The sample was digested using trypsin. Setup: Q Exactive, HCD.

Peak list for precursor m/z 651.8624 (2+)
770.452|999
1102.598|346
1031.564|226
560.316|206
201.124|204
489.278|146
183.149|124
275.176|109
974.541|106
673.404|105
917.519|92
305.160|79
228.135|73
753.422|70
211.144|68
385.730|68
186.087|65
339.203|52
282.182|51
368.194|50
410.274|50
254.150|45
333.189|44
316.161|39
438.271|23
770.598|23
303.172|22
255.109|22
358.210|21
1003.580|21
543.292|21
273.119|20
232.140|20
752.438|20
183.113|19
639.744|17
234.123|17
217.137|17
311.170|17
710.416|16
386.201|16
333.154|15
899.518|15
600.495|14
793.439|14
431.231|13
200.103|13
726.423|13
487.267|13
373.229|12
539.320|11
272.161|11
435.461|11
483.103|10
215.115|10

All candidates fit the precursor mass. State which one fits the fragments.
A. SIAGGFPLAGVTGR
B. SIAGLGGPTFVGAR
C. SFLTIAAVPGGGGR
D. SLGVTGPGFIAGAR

SIAGGFPLAGVTGR, listed as A.

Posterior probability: 0.99
Marked peaks: 183.11 [b2-18], 183.15 [PL-28 internal], 186.09 [AGG internal], 201.12 [b2], 211.14 [PL internal], 215.12 [y2-17], 228.14 [AGV internal], 232.14 [y2], 254.15 [b3-18], 272.16 [b3], 282.18 [PLA internal], 311.17 [b4-18], 316.16 [y3-17], 333.15 [AGGF internal], 333.19 [y3], 339.20 [PLAG internal], 358.21 [a5], 368.19 [b5-18], 385.73 [y8^2], 386.20 [b5], 438.27 [PLAGV internal], 489.28 [y5], 539.32 [PLAGVT internal], 543.29 [y6-17], 560.32 [y6], 673.40 [y7], 752.44 [y8-18], 753.42 [y8-17], 770.45 [y8], 899.52 [y9-18], 917.52 [y9], 974.54 [y10], 1031.56 [y11], 1102.60 [y12]